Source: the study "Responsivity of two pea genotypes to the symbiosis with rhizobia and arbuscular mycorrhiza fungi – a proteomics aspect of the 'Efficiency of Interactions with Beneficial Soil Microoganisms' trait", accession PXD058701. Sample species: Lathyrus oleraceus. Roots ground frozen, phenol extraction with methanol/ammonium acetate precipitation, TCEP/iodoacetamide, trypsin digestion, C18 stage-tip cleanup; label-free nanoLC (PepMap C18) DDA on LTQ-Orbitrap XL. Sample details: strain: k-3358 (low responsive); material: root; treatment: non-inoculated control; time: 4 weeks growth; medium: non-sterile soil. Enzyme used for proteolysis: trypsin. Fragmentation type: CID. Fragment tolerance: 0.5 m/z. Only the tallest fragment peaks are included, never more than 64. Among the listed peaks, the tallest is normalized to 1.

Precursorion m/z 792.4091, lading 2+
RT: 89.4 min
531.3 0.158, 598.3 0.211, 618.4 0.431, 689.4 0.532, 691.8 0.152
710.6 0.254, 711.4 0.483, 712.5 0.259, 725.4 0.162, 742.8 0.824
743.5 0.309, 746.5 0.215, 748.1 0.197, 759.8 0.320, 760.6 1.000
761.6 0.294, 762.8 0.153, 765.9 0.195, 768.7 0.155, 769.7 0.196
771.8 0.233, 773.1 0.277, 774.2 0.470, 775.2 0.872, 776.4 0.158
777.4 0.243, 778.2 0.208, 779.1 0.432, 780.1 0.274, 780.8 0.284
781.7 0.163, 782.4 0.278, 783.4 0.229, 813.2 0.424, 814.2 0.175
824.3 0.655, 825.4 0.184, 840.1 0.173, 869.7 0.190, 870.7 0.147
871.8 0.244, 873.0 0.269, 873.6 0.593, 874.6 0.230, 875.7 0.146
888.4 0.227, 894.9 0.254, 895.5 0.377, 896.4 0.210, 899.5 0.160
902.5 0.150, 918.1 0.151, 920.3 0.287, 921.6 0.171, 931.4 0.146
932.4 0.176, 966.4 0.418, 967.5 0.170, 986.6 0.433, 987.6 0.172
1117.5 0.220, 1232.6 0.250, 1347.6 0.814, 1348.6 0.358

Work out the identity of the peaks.
* 531.3 = y5
* 618.4 = y6
* 689.4 = y7
* 760.6 = y8
* 873.6 = y9
* 986.6 = y10
* 1117.5 = y11
* 1232.6 = y12
* 1347.6 = y13
* 742.8 = y14++
* 598.3 = b5
* 711.4 = b6
* 824.3 = b7
* 895.5 = b8
* 966.4 = b9
* 712.5 = b6 isotope
* 761.6 = y8 isotope
* 825.4 = b7 isotope
* 874.6 = y9 isotope
* 896.4 = b8 isotope
* 967.5 = b9 isotope
* 987.6 = y10 isotope
* 1348.6 = y13 isotope

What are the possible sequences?
VHDDMLLAASEALAK, probability 0.99

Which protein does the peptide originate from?
Malic enzyme (KIW84_070459, A0A9D4ZTM9, Pisum sativum), residues 539 to 553.

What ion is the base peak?
Assignment for m/z 760.6: y8, i.e. the last 8 residues (AASEALAK), charge 1+.

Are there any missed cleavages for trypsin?
None present.